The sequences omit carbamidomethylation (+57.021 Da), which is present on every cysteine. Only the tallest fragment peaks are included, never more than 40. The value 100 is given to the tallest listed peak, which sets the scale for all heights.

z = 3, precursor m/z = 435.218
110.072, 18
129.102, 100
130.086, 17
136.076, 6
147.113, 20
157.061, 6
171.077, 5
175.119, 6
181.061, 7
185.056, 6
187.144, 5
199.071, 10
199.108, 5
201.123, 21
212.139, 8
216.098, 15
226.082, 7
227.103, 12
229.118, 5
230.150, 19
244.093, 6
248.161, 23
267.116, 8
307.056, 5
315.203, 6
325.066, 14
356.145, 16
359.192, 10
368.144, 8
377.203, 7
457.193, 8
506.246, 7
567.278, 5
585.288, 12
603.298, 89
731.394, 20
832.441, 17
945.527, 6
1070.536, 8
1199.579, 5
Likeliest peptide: NEDLTKPEETK (high)
Formula: C54H90N14O23; Intensity explained: 77%; Bond coverage: 9 of 10; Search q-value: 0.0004
Fragment matches:
* 129.102 = y1-H2O
* 603.298 = y5
* 248.161 = y2
* 201.123 = internal DL-CO
* 147.113 = y1
* 731.394 = y6
* 230.150 = y2-H2O
* 130.086 = y1-NH3
* 832.441 = y7
* 356.145 = internal PEE
* 216.098 = a2
* 227.103 = internal PE
* 585.288 = y5-H2O
* 359.192 = y3-H2O
* 457.193 = internal PEET
* 226.082 = b2-H2O
* 377.203 = y3
* 506.246 = y4
* 244.093 = b2
* 945.527 = y8
* 229.118 = internal DL
* 199.108 = internal PE-CO

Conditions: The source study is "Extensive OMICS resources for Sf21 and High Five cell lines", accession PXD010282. The study covers Spodoptera frugiperda and Trichoplusia ni. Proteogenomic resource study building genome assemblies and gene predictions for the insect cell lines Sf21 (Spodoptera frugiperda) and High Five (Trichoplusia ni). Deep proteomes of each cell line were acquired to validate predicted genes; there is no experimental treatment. The sample: strain: Sf21; material: cells; extract: tryptic peptides, high pH reversed-phase prefractionated; method: MaxQuant Andromeda peak list, HCD FTMS. Digestion enzyme: trypsin. These are deconvoluted peaks, so an ion of higher charge, the precursor included, can appear at its 1+ m/z.